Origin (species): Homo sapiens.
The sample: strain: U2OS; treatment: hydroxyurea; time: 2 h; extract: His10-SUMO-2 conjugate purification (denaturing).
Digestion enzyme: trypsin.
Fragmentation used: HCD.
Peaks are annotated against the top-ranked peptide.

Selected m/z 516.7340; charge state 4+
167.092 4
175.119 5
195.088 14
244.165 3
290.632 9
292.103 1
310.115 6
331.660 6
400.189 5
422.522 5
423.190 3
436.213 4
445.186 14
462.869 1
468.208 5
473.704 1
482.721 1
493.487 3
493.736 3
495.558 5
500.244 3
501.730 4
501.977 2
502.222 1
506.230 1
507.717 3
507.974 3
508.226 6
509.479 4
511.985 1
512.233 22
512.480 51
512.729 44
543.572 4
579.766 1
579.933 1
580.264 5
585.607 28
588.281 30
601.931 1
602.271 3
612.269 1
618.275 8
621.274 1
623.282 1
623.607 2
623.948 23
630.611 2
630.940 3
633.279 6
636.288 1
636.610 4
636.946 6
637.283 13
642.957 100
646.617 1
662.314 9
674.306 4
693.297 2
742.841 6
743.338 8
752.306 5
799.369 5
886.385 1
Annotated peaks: 167.092: a2, 175.119: y1, 195.088: b2, 290.632: b6++, 292.103: b3-H2O, 310.115: b3, 331.660: y6++, 400.189: y7++, 422.522: b12+++, 436.213: y4, 445.186: b9++, 468.208: b13+++, 495.558: y13+++, 512.233: prec-H2O++++, 512.480: prec-NH3++++, 512.729: prec-NH3++++ M+1, 543.572: b15+++, 579.766: y10-NH3++, 580.264: b6, 585.607: y16+++, 588.281: y10++, 623.948: y17+++, 630.611: b18+++, 630.940: b18+++ M+1, 633.279: b12++, 637.283: y11-NH3++, 642.957: y18+++, 662.314: y6, 674.306: y12++, 693.297: b13-NH3++, 742.841: y13++, 743.338: y13++ M+1, 799.369: y7
Possible peptides:
1) HGDGGRHGDGYRHPESSSR | confident
Modified residues: none
Formula: C82H122N34O30
Intensity explained: 85%
From protein: ATP-dependent RNA helicase DDX42 (DDX42, Q86XP3)
Location: 834-852
Species: Homo sapiens
Measured neutral mass: 2062.907 Da